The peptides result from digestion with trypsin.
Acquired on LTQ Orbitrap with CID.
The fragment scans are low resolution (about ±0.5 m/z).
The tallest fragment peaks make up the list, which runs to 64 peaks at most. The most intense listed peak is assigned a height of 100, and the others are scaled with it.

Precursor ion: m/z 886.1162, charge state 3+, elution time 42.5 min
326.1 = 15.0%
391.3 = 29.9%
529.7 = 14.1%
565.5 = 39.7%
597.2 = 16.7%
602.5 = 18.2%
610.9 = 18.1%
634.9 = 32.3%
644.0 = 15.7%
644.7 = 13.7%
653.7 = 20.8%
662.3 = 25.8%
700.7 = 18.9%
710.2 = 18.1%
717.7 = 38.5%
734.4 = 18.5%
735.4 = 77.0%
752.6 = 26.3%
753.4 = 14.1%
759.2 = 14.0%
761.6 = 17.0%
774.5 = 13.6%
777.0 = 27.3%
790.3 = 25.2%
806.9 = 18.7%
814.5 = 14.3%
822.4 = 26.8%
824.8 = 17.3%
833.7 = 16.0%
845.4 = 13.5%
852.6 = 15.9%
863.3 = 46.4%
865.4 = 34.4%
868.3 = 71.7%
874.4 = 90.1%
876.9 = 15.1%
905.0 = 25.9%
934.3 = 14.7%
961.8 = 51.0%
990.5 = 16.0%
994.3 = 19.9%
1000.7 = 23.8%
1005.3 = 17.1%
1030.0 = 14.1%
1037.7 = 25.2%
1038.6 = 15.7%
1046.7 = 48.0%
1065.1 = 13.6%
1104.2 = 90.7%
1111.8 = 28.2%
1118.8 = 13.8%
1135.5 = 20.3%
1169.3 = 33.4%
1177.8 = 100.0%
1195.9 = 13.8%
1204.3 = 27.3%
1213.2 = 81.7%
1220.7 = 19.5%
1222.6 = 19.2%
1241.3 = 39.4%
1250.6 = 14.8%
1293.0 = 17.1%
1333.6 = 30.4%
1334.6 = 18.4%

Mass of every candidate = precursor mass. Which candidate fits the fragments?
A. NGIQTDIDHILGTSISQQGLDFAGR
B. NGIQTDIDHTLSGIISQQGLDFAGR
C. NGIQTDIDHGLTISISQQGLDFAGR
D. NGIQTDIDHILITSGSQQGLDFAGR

D, sequence NGIQTDIDHILITSGSQQGLDFAGR.

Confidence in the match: high, 99%
Peak assignments: 565.5 (y5), 610.9 (b11²⁺), 662.3 (y13²⁺), 717.7 (b13²⁺), 735.4 (y7), 752.6 (b14-H2O²⁺), 761.6 (b14²⁺), 790.3 (b15²⁺), 833.7 (b16²⁺), 845.4 (y8-H2O), 863.3 (y8), 961.8 (b18²⁺), 994.3 (b9), 1037.7 (b20-H2O²⁺), 1046.7 (b20²⁺), 1104.2 (b21²⁺), 1135.5 (y11), 1177.8 (b22²⁺), 1204.3 (b23-H2O²⁺), 1213.2 (b23²⁺), 1220.7 (b11), 1222.6 (y12), 1333.6 (b12), 1334.6 (b12 M+1)